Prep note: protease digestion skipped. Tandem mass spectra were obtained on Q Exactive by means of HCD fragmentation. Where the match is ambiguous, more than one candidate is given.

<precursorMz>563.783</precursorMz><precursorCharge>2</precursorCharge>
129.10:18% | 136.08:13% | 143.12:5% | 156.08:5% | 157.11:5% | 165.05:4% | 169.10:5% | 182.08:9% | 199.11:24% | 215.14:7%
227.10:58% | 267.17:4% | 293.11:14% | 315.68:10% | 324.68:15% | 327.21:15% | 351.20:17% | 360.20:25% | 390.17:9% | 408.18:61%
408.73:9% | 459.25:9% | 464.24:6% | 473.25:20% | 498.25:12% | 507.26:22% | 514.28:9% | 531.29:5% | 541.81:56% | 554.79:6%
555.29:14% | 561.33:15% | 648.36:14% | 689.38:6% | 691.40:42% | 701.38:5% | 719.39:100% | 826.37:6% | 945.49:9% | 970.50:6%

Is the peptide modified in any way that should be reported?
No modification to report.

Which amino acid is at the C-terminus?
Tyrosine (Y).

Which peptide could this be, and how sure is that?
AVRPHSAPEY 0.99

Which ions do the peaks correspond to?
* 136.08 = immonium Y
* 143.12 = a2
* 169.10 = internal-AP
* 182.08 = y1
* 199.11 = internal-PE-28
* 227.10 = internal-PE
* 293.11 = y2-18
* 315.68 = b6-18^2+
* 324.68 = b6^2+
* 327.21 = b3
* 351.20 = b7-18^2+
* 360.20 = b7^2+
* 390.17 = y3-18
* 408.18 = y3
* 408.73 = b8^2+
* 464.24 = b9-18^2+
* 473.25 = b9^2+
* 561.33 = b5
* 648.36 = b6
* 691.40 = a7
* 701.38 = b7-18
* 719.39 = b7
* 945.49 = b9

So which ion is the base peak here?
That's b7 at m/z 719.39, in other words the first 7 residues (AVRPHSA), charge 1+.

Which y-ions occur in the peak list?
y1 and y3.